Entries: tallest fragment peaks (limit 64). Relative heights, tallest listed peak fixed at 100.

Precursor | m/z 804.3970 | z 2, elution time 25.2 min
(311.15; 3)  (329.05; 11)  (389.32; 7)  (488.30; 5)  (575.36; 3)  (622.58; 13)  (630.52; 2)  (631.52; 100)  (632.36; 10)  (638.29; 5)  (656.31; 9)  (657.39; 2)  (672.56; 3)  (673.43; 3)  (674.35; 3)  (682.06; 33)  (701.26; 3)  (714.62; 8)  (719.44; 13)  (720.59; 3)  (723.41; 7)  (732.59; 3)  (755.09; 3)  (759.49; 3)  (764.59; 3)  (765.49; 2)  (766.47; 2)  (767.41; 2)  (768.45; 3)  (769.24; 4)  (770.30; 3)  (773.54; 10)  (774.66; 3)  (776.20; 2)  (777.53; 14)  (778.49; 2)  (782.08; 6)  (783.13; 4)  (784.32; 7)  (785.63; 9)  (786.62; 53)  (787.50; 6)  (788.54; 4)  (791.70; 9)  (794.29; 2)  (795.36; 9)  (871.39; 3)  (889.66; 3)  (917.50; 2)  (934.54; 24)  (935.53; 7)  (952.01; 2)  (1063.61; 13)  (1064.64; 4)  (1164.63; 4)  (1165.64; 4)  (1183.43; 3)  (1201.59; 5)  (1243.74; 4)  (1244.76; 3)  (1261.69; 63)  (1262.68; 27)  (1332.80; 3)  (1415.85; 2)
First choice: SGTTPTEQSSGSVLTR
Match confidence: 0.99
Runners-up: none
Mods: none
Chemical formula: C64H110N20O28
Calculated monoisotopic mass: 1606.7798 Da
Bonds covered: 11 of 15
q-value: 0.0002
From protein: Cobalamin import system permease protein BtuC (JK351_17160, A0A8T5C6A7)
Protein positions: 2-17
Species: Haloferax volcanii
Residues the ladder does not order: S1-G2, Q8-S9, S10-G11, T15-R16
Ions assigned:
- 389.32: y3
- 488.30: y4
- 575.36: y5
- 719.44: y7
- 934.54: y9
- 1063.61: y10
- 1164.63: y11
- 1261.69: y12
- 631.52: y12(2+)
- 682.06: y13(2+)
- 732.59: y14(2+)
- 674.35: b7
- 1332.80: b14
- 917.50: y9-17
- 1243.74: y12-18
- 622.58: y12-18(2+)
- 329.05: b4-18
- 656.31: b7-18
- 784.32: b8-18
- 871.39: b9-18
- 1201.59: b13-18
- 1415.85: b15-18
- 795.36: precursor-18(2+)
- 657.39: b7-18 iso1
- 720.59: y7 iso1
- 935.53: y9 iso1
- 1064.64: y10 iso1
- 1244.76: y12-18 iso1
- 1262.68: y12 iso1

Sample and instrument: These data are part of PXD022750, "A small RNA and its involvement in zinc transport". Material from Haloferax volcanii was analysed. Recorded for this sample: strain: H66; genotype: wild type; material: cells; extract: cytosolic fraction; medium: Hv-Ca medium with uracil; time: exponential phase (OD650 0.6-0.74). Digestion of the proteins employed trypsin. Instrument: LTQ Orbitrap Velos, CID. The fragment scans are low resolution (about ±0.5 m/z).